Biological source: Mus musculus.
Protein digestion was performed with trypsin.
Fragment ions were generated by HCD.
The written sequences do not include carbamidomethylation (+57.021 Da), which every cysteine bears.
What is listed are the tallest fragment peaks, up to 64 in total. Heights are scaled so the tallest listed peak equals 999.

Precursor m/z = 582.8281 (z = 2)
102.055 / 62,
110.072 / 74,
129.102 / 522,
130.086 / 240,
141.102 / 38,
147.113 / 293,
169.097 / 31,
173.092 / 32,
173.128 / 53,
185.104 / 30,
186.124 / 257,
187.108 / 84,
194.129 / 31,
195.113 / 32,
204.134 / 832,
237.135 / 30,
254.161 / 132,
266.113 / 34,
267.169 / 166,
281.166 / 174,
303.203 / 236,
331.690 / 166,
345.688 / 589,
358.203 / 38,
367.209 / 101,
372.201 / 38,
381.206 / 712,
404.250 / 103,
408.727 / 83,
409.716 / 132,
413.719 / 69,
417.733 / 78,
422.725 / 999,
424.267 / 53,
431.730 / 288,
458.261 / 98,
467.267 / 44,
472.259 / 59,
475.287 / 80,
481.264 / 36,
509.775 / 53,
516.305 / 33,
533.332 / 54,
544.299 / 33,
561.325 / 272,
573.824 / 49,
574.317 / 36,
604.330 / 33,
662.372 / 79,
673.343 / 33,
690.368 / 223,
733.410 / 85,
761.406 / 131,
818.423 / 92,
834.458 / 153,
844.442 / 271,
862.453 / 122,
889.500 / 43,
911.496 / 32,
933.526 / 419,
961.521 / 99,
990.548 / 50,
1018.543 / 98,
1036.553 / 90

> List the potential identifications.
PRLGHEATVGK
Reliability: 99%
Could also be: none close

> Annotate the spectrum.
147.113: y1
204.134: y2
303.203: y3
404.250: y4
475.287: y5
604.330: y6
911.496: y9
254.161: b2
424.267: b4
561.325: b5
281.166: b5(2+)
690.368: b6
345.688: b6(2+)
761.406: b7
381.206: b7(2+)
862.453: b8
431.730: b8(2+)
961.521: b9
481.264: b9(2+)
1018.543: b10
509.775: b10(2+)
129.102: y1-18
130.086: y1-17
186.124: y2-18
187.108: y2-17
458.261: y5-17
237.135: b2-17
544.299: b5-17
673.343: b6-17
372.201: b7-18(2+)
844.442: b8-18
422.725: b8-18(2+)
472.259: b9-18(2+)
533.332: a5
662.372: a6
733.410: a7
834.458: a8
933.526: a9
990.548: a10
573.824: precursor-18(2+)
574.317: precursor-17(2+)
173.092: internal AT
102.055: imm E
110.072: imm H

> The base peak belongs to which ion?
The peak at m/z 422.725 is b8-18(2+): the first 8 residues (PRLGHEAT), charge 2+ after loss of water.

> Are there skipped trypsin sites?
missed=1; after R2.